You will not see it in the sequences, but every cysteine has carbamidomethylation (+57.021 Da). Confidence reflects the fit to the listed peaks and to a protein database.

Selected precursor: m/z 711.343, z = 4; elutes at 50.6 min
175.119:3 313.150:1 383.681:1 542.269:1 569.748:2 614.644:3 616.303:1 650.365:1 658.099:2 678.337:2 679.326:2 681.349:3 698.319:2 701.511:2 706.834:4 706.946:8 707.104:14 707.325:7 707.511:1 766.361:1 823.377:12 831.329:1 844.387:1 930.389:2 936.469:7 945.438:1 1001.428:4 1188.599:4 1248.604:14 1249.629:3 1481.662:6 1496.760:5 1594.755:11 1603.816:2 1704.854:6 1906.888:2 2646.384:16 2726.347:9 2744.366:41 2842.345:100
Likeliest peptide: RRS[Phospho]S[Phospho]ALVAHTELLPSQLGSHETHR [0.99]
Molecular formula: C113H190N40O42P2 | Share of listed intensity explained: 63% | Bonds covered: 14 of 23 | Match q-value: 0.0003 | Stretches of unproven order: R1-L6, E11-L12, P14-Q16, E21-T22
Assigned peaks: 175.119 y1 | 542.269 y4 | 679.326 y5 | 766.361 y6 | 383.681 y6²⁺ | 823.377 y7 | 936.469 y8 | 1248.604 y11 | 681.349 y12²⁺ | 1603.816 y14 | 1704.854 y15 | 614.644 y16³⁺ | 831.329 b6 | 930.389 b7 | 1001.428 b8 | 569.748 b9²⁺ | 1481.662 b12 | 1594.755 b13 | 1906.888 b16 | 844.387 b22³⁺ | 1496.760 b13-H3PO4 | 945.438 b16-NH3²⁺ | 706.834 precursor-H2O⁴⁺ | 2842.345 precursor | 313.150 PSQ internal

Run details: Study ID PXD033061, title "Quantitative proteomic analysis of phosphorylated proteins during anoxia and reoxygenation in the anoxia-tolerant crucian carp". This sample is of Carassius carassius origin. Conditions of this sample: material: brain; extract: phosphopeptides (TiO2 enrichment). Proteolytic enzyme: trypsin. Note that the instrument was Q Exactive.